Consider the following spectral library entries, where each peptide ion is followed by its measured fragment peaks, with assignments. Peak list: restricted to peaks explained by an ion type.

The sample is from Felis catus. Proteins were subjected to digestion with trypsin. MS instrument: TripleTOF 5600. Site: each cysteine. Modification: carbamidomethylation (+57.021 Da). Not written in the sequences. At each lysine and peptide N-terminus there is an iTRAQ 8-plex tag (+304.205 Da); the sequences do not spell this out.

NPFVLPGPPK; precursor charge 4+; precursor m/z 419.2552
391.260 [18] a1+ / 400.259 [7] y5++ / 451.312 [100] y1+ /
488.310 [4] a2+ / 516.303 [16] b2+ / 530.355 [10] y2-H2O+ /
548.368 [24] y2+ / 635.378 [10] a3+ / 645.419 [33] y3+ /
646.352 [24] b3-NH3+ / 663.373 [9] b3+ / 702.440 [20] y4+ /
734.448 [16] a4+ / 745.417 [19] b4-NH3+ / 762.452 [31] b4+ /
858.503 [6] b5-NH3+ / 875.539 [6] b5+
Confidence: 0.90

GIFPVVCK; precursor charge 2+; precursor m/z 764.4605
362.237 [70] b1+ / 447.320 [42] a2+ / 451.312 [27] y1+ /
475.316 [100] b2+ / 594.398 [22] a3+ / 611.346 [34] y2+ /
622.382 [69] b3+ / 710.409 [21] y3+ / 809.475 [11] y4+ /
818.498 [27] b5+ / 906.544 [48] y5+ / 917.571 [29] b6+ /
1053.593 [24] y6+ / 1077.613 [10] b7+ / 1166.709 [10] y7+
Confidence: 0.99

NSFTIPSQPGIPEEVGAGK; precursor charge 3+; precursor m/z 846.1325
127.088 [4] internal PG-CO / 155.081 [20] internal PG / 157.096 [3] internal VG /
185.092 [3] internal PS / 199.108 [12] internal PE-CO / 227.104 [21] internal PE /
259.093 [3] internal EE / 295.140 [16] internal PSQ-H2O / 313.151 [15] internal PSQ /
356.143 [26] internal PEE / 419.250 [16] b1+ / 451.316 [13] y1+ /
455.215 [9] internal PEEV / 467.227 [6] internal PSQPG / 488.282 [3] b2-H2O+ /
506.282 [12] b2+ / 508.336 [26] y2+ / 579.377 [8] y3+ /
580.305 [3] internal PSQPGI / 625.353 [8] a3+ / 635.337 [6] b3-H2O+ /
636.396 [42] y4+ / 653.367 [10] b3+ / 726.409 [5] a4+ /
736.392 [43] b4-H2O+ / 737.371 [5] b4-NH3+ / 754.401 [65] b4+ /
839.485 [21] a5+ / 849.470 [35] b5-H2O+ / 864.507 [11] y6+ /
867.484 [100] b5+ / 993.551 [4] y7+ / 1033.567 [5] b7-H2O+ /
1051.559 [4] b7+ / 1090.602 [39] y8+ / 1161.605 [7] b8-H2O+ /
1179.641 [7] b8+ / 1333.719 [3] b10+ / 1357.765 [6] y11+ /
1446.803 [4] b11+
Confidence: 0.99